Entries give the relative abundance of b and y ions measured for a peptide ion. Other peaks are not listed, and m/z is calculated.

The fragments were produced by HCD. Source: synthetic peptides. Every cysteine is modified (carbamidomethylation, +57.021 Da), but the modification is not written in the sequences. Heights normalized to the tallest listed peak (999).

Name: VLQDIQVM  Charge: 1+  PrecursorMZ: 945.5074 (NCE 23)
150.058 10 y_1
213.160 20 b_2
341.218 110 b_3
377.185 130 y_3
456.245 440 b_4
490.269 40 y_4
569.329 619 b_5
605.296 20 y_5
697.388 669 b_6
733.355 100 y_6
796.456 999 b_7
846.439 10 y_7

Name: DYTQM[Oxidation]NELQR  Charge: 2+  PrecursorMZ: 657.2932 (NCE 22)
175.119 180 y_1
279.098 200 b_2
303.178 170 y_2
380.145 140 b_3
416.262 150 y_3
467.724 190 y_7++
508.204 40 b_4
518.248 999 y_8++
545.304 70 y_4
599.780 70 y_9++
655.239 90 b_5
659.347 220 y_5
769.282 20 b_6
806.383 290 y_6
898.325 50 b_7
934.441 180 y_7
1011.409 40 b_8
1035.489 160 y_8
1139.467 40 b_9

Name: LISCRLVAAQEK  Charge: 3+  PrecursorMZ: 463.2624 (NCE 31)
147.113 70 y_1
227.175 60 b_2
276.155 60 y_2
404.214 10 y_3
475.251 40 y_4
537.790 30 y_9++
546.288 70 y_5
581.306 999 y_10++
630.339 10 b_5
637.848 230 y_11++
645.357 20 y_6

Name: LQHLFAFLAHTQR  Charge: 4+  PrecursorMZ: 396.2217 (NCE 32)
175.119 190 y_1
190.108 20 b_3++
242.150 20 b_2
271.146 400 y_4++
303.178 130 y_2
306.664 200 y_5++
363.206 190 y_6++
379.209 480 b_3
404.225 619 y_3
436.741 160 y_7++
447.579 30 y_11+++
472.259 150 y_8++
492.293 70 b_4
541.284 679 y_4
545.793 80 y_9++
602.335 30 y_10++
612.321 999 y_5
639.361 50 b_5
710.398 40 b_6
725.405 410 y_6
857.467 30 b_7
872.474 150 y_7
943.511 100 y_8
1090.579 30 y_9

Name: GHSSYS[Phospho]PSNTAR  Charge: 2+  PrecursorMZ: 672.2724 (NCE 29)
175.119 70 y_1
195.088 999 b_2
246.156 30 y_2
282.120 350 b_3
347.204 60 y_3
369.152 80 b_4
461.247 50 y_4
532.215 60 b_5
548.279 40 y_5
643.762 70 y_11++
645.331 709 y_6
812.330 90 y_7
975.393 90 y_8
1062.425 210 y_9
1149.457 490 y_10

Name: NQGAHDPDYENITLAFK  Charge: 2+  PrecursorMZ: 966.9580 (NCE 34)
147.113 550 y_1
243.109 683 b_2
294.181 826 y_2
300.130 469 b_3
365.218 571 y_3
371.167 255 b_4
478.302 316 y_4
508.226 387 b_5
564.223 204 b_10++
579.350 408 y_5
621.245 449 b_11++
623.253 999 b_6
720.306 82 b_7
728.310 204 b_13++
806.477 71 y_7
835.333 245 b_8
998.396 194 b_9
1098.583 82 y_9
1127.439 347 b_10
1241.482 479 b_11
1310.663 438 y_11
1425.690 153 y_12

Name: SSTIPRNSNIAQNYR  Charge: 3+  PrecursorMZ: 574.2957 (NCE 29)
175.071 50 b_2
175.119 50 y_1
276.119 40 b_3
338.182 10 y_2
452.225 30 y_3
580.284 130 y_4
651.321 220 y_5
666.842 999 y_11++
723.384 150 y_12++
764.405 40 y_6
773.908 350 y_13++
817.424 40 y_14++
957.475 80 b_9

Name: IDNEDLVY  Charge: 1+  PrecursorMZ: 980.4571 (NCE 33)
182.081 40 y_1
229.118 320 b_2
343.161 220 b_3
472.204 370 b_4
587.231 999 b_5
700.315 210 b_6
799.383 60 b_7

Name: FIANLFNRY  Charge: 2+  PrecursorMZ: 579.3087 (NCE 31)
261.160 200 b_2
332.197 40 b_3
338.182 20 y_2
446.240 20 b_4
452.225 80 y_3
559.324 10 b_5
599.294 260 y_4
712.378 120 y_5
826.421 250 y_6
897.458 999 y_7
1010.542 50 y_8

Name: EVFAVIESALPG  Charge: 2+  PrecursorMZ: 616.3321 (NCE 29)
173.092 999 y_2
229.118 40 b_2
286.176 30 y_3
376.187 20 b_3
447.224 60 b_4
546.292 110 b_5
659.376 50 b_6
788.419 50 b_7
875.451 20 b_8
946.488 30 b_9
1059.572 10 b_10

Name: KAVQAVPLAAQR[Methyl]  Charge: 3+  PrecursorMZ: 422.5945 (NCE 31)
189.135 160 y_1
200.139 20 b_2
214.137 50 b_4++
249.655 20 b_5++
299.208 50 b_3
317.193 60 y_2
335.206 270 y_6++
347.716 20 b_7++
388.230 200 y_3
427.266 100 b_4
459.267 669 y_4
498.303 579 b_5
572.352 340 y_5
597.372 370 b_6
669.404 999 y_6
807.509 20 b_8

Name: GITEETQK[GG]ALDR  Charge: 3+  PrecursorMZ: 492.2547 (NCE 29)
171.113 410 b_2
175.119 450 y_1
290.146 370 y_2
358.706 110 y_5++
403.230 509 y_3
422.735 40 y_6++
473.259 310 y_7++
474.267 999 y_4
537.781 100 y_8++
602.302 60 y_9++
652.826 360 y_10++
716.405 579 y_5
759.352 50 b_7
844.464 230 y_6
945.511 450 y_7
1074.554 410 y_8

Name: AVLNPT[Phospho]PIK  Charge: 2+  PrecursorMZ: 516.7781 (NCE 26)
147.113 90 y_1
171.113 589 b_2
284.197 160 b_3
318.162 40 y_5++
357.250 150 y_3
375.183 30 y_6++
398.240 70 b_4
431.725 120 y_7++
481.260 30 y_8++
538.264 30 y_4
635.316 799 y_5
749.359 579 y_6
862.443 999 y_7